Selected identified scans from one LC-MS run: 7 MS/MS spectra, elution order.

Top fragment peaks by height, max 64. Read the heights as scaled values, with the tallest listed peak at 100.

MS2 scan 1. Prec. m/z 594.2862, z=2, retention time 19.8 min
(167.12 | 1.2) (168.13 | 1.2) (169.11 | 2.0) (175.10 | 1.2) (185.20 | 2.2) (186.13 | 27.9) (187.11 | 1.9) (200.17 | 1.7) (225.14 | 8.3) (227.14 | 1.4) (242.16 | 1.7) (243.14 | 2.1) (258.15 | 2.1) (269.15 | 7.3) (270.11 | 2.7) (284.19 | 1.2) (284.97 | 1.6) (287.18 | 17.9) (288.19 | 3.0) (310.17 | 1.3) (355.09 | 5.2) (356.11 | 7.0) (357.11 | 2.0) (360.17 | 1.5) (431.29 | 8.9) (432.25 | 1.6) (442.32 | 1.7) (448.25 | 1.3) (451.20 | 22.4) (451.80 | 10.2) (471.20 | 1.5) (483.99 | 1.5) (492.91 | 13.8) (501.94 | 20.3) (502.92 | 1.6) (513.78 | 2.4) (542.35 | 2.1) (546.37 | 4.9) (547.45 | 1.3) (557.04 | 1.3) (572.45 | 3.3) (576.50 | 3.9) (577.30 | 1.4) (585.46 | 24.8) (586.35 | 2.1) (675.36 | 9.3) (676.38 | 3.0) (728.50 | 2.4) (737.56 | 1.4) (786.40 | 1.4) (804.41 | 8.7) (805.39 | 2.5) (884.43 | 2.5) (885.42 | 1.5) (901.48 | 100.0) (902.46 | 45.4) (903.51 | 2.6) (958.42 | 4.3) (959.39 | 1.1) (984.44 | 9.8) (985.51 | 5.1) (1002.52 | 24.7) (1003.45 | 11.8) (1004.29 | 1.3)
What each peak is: y8 = 901.48, y8 isotope = 902.46, b2 = 186.13, prec-H2O++ = 585.46, y9 = 1002.52, y8++ = 451.20, y9++ = 501.94, b3 = 287.18, y9-H2O++ = 492.91, y9 isotope = 1003.45, y9-H2O = 984.44, y6 = 675.36, y4 = 431.29, y7 = 804.41, b3-H2O = 269.15, y5 = 546.37, y6 isotope = 676.38, y7 isotope = 805.39, y8-NH3 = 884.43, y4 isotope = 432.25, y8-NH3 isotope = 885.42, y5 isotope = 547.45
Putative peptide: GKTPEEDAANR - 0.99
PTMs: none | Elemental formula: C47H78N16O20 | Calculated monoisotopic mass: 1186.5578 Da

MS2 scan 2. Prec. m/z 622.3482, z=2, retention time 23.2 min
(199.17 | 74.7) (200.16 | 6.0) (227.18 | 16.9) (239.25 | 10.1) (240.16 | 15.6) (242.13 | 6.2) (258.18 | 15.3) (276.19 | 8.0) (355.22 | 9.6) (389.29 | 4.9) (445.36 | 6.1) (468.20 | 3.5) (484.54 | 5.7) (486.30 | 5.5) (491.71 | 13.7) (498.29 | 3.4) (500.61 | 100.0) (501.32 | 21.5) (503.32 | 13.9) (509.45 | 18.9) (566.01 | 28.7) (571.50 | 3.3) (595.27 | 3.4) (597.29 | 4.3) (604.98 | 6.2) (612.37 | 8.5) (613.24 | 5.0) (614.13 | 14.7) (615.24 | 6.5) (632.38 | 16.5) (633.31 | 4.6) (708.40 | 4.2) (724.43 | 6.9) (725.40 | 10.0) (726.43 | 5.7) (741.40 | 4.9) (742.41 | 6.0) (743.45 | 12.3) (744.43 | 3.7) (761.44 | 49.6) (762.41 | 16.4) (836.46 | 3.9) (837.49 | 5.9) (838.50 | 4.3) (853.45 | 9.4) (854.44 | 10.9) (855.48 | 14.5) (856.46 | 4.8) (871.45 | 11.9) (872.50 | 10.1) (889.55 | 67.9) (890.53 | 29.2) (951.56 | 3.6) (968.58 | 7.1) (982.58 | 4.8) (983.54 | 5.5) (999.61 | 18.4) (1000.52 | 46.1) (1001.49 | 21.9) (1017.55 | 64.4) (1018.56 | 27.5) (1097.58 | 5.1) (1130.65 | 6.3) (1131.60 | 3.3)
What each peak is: a2 = 199.17, y7 = 889.55, y8 = 1017.55, y6 = 761.44, y8-NH3 = 1000.52, y7 isotope = 890.53, y9++ = 566.01, y8 isotope = 1018.56, y8-NH3 isotope = 1001.49, y8++ = 509.45, y8-H2O = 999.61, b2 = 227.18, y5 = 632.38, y6 isotope = 762.41, y2-H2O = 258.18, b7 = 855.48, y4 = 503.32, y6-H2O = 743.45, y7-H2O = 871.45, b3 = 355.22, b5 = 612.37, y2 = 276.19, b8 = 968.58, b6-NH3 = 724.43, y9 = 1130.65, y7++ = 445.36, b7-H2O = 837.49, y4-NH3 = 486.30, b9 = 1097.58, y3 = 389.29, b6 = 741.40, b7 isotope = 856.46, y5 isotope = 633.31, b8-NH3 = 951.56, y9 isotope = 1131.60
Putative peptide: LIQKEENLEK - 0.99
PTMs: none | Elemental formula: C54H94N14O19 | Calculated monoisotopic mass: 1242.6820 Da

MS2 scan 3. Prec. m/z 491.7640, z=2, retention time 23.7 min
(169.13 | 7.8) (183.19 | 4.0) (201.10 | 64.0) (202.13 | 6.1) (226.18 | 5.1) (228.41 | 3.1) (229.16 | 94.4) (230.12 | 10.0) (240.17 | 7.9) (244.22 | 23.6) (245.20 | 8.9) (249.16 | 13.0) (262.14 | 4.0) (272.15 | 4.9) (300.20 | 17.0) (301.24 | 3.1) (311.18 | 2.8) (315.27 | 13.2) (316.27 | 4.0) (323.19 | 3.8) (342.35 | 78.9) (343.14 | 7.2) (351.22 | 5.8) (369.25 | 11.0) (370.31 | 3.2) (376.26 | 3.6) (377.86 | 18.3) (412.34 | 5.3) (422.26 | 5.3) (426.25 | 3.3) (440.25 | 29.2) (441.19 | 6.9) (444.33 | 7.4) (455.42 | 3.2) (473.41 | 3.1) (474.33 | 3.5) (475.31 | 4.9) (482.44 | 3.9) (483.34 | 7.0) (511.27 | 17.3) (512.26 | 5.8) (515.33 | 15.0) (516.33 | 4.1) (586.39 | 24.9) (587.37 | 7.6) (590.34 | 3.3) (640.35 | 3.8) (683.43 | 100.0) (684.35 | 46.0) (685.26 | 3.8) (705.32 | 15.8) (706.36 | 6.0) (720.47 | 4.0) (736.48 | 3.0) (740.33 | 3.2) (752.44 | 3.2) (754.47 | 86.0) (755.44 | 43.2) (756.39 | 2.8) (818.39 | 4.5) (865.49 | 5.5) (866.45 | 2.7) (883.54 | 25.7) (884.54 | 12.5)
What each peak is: y7 = 683.43, b2 = 229.16, y8 = 754.47, y7++ = 342.35, a2 = 201.10, y7 isotope = 684.35, y8 isotope = 755.44, y9 = 883.54, y6 = 586.39, y2 = 244.22, y8++ = 377.86, b3 = 300.20, y5 = 515.33, y3 = 315.27, y5-H2O++ = 249.16, y9 isotope = 884.54, a4 = 369.25, y6 isotope = 587.37, y4 = 444.33, y9-H2O = 865.49, y2-H2O = 226.18, a3 = 272.15, b9-H2O = 818.39, y5 isotope = 516.33, a7 = 640.35, y4-H2O = 426.25, y8-H2O = 736.48
Putative peptide: VEAPAAEAPK - 0.99
PTMs: none | Elemental formula: C43H71N11O15 | Calculated monoisotopic mass: 981.5131 Da

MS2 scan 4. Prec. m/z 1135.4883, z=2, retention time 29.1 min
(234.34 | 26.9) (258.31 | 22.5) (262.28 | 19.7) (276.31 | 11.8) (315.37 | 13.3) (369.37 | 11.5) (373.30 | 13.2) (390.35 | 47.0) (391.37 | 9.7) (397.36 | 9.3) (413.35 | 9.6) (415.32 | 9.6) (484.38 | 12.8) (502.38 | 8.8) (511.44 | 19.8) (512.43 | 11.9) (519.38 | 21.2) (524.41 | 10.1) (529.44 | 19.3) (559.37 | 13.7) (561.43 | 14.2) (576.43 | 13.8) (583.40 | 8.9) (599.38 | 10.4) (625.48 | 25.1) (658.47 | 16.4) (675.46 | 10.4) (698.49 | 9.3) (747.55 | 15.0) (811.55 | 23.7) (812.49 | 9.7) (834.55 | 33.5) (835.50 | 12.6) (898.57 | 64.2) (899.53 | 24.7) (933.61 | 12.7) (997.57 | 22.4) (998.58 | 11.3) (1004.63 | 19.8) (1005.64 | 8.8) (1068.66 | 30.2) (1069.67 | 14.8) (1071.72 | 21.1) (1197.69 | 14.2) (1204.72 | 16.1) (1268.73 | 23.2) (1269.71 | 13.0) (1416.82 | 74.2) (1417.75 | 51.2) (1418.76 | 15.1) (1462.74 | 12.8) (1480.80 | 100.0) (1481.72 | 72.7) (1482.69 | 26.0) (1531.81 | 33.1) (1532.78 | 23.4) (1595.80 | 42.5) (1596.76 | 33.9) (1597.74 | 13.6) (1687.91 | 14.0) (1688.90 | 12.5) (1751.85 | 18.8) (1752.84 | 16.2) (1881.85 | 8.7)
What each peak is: y14 = 1480.80, y14 isotope = 1481.72, y8 = 898.57, b3 = 390.35, y15 = 1595.80, y15 isotope = 1596.76, y10 = 1068.66, a2 = 234.34, y5 = 625.48, y8 isotope = 899.53, y7 = 811.55, y12 = 1268.73, y2-H2O = 258.31, y9 = 997.57, b4 = 519.38, b2 = 262.28, y17 = 1751.85, b6-NH3 = 658.47, y17 isotope = 1752.84, y10 isotope = 1069.67, y11 = 1197.69, b5 = 576.43, b5-NH3 = 559.37, b3-NH3 = 373.30, y12 isotope = 1269.71, y14-H2O = 1462.74, y2 = 276.31, y9 isotope = 998.58, y11++ = 599.38, b6 = 675.46, y4 = 524.41, y7 isotope = 812.49, b3 isotope = 391.37, b4-NH3 = 502.38
Putative peptide: NFQEGVDPDAEAVSGETM(+15.99)TEK - 0.99
PTMs: oxidation on M18 | Elemental formula: C93H144N24O40S | Calculated monoisotopic mass: 2268.9692 Da

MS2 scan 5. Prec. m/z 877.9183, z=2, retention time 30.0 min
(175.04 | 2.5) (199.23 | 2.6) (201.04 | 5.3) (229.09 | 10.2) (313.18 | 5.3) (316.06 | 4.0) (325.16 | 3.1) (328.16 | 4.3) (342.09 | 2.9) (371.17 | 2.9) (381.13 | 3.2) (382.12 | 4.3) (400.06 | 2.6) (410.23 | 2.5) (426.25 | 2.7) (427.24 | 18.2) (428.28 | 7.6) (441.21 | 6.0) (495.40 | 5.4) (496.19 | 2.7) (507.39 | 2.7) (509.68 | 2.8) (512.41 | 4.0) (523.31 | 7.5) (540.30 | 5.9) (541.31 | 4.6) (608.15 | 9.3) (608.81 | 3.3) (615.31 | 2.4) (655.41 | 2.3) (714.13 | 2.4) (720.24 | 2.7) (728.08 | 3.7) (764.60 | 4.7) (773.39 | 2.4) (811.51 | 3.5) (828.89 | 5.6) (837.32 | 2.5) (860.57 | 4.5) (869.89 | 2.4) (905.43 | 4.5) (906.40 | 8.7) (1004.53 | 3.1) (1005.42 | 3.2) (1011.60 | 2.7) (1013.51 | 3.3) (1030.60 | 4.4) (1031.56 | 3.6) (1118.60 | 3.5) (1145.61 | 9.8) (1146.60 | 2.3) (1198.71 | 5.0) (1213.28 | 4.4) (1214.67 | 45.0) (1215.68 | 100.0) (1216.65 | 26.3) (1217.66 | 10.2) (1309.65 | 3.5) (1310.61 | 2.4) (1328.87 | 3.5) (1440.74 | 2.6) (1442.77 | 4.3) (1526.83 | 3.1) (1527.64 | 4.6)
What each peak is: b2 = 229.09, y9 = 1145.61, a2 = 201.04, y8 = 1030.60, b3 = 316.06, y8 isotope = 1031.56, y8-NH3 = 1013.51, y12 = 1526.83, y1 = 175.04, y6 = 773.39, y9 isotope = 1146.60
Putative peptide: VESMYDEQVKELER - 0.90
PTMs: none | Elemental formula: C74H119N19O28S | Calculated monoisotopic mass: 1753.8193 Da

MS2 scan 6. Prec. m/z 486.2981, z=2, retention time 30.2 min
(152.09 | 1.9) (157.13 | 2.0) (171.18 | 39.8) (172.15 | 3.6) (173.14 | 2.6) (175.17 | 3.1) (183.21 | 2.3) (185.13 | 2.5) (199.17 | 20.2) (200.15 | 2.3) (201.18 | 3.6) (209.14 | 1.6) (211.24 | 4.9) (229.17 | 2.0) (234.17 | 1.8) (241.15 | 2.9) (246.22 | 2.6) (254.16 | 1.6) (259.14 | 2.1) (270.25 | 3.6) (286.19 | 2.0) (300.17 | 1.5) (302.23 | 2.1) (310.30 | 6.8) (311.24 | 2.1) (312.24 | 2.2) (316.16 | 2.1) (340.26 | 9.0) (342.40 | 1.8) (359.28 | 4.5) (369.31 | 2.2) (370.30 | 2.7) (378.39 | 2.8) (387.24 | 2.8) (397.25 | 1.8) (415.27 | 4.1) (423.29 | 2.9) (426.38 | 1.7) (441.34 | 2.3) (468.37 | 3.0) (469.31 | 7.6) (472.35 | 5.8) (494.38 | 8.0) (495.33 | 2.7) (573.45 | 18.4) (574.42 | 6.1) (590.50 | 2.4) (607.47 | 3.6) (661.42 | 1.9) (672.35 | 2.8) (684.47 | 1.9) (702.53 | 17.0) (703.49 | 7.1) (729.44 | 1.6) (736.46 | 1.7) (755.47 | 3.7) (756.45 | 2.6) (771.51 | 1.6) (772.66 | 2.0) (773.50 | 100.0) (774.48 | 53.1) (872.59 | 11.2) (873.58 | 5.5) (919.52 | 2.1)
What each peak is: y7 = 773.50, y7 isotope = 774.48, a2 = 171.18, b2 = 199.17, y5 = 573.45, y6 = 702.53, y8 = 872.59, y6 isotope = 703.49, y5 isotope = 574.42, y8 isotope = 873.58, y3 = 359.28, y7-H2O = 755.47, b3 = 270.25, y1 = 175.17, y7++ = 387.24, y2 = 246.22, y2-NH3 = 229.17, y6-H2O = 684.47
Putative peptide: VVAETLIAR - 0.99
PTMs: none | Elemental formula: C43H78N12O13 | Calculated monoisotopic mass: 970.5811 Da

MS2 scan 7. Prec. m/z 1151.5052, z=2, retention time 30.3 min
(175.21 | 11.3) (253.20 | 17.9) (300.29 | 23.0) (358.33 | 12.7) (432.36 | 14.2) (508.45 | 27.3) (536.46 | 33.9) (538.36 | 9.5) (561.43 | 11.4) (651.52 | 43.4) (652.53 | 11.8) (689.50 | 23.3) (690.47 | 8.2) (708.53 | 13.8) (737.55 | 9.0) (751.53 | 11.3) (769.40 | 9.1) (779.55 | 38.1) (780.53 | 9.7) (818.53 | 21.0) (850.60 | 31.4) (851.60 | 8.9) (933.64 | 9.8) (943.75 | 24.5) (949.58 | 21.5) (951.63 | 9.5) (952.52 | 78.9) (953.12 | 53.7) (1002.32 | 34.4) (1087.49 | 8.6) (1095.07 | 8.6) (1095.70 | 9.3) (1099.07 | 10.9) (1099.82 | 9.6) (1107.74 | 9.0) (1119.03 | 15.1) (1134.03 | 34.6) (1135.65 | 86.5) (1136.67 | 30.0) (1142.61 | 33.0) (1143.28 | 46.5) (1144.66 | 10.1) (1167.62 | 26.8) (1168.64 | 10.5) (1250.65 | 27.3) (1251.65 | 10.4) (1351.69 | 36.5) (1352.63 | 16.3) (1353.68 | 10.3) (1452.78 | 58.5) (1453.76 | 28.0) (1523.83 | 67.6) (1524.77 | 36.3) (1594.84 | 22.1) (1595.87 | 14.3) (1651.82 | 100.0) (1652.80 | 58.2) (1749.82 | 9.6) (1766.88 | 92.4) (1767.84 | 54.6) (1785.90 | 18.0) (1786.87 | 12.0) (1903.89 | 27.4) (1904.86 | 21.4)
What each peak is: y14 = 1651.82, y15 = 1766.88, y8 = 1135.65, y16++ = 952.52, y12 = 1523.83, y11 = 1452.78, y14 isotope = 1652.80, y15 isotope = 1767.84, b6 = 651.52, b8 = 779.55, y10 = 1351.69, y12 isotope = 1524.77, y17++ = 1002.32, b5 = 536.46, prec-H2O++ = 1142.61, b9 = 850.60, y8 isotope = 1136.67, y11 isotope = 1453.76, y16 = 1903.89, a5 = 508.45, y9 = 1250.65, b12 = 1167.62, y16-H2O++ = 943.75, y5 = 689.50, b3 = 300.29, y13 = 1594.84, y7 = 949.58, y16 isotope = 1904.86, y6 = 818.53, y10 isotope = 1352.63, y3 = 432.36, b7 = 708.53, b6 isotope = 652.53, y4 = 561.43, y1 = 175.21, a8 = 751.53, b12 isotope = 1168.64, y9 isotope = 1251.65, b10-H2O = 933.64, b8 isotope = 780.53, y15-NH3 = 1749.82, b10 = 951.63, b9 isotope = 851.60, y19++ = 1095.07
Putative peptide: LGEVHDGAATTDWMEQEQER - 0.99
PTMs: none | Elemental formula: C95H144N28O37S | Calculated monoisotopic mass: 2300.9968 Da

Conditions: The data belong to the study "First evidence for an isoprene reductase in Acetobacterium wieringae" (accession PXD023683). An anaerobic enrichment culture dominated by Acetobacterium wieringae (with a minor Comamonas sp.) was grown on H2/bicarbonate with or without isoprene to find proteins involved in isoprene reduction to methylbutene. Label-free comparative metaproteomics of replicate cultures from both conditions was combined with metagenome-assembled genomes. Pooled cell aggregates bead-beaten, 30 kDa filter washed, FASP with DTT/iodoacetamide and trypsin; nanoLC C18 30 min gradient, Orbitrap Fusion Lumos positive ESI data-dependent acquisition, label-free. The peptides result from digestion with trypsin. Spectra from Orbitrap Fusion Lumos, fragmentation method HCD. Fragment tolerance: 0.5 m/z.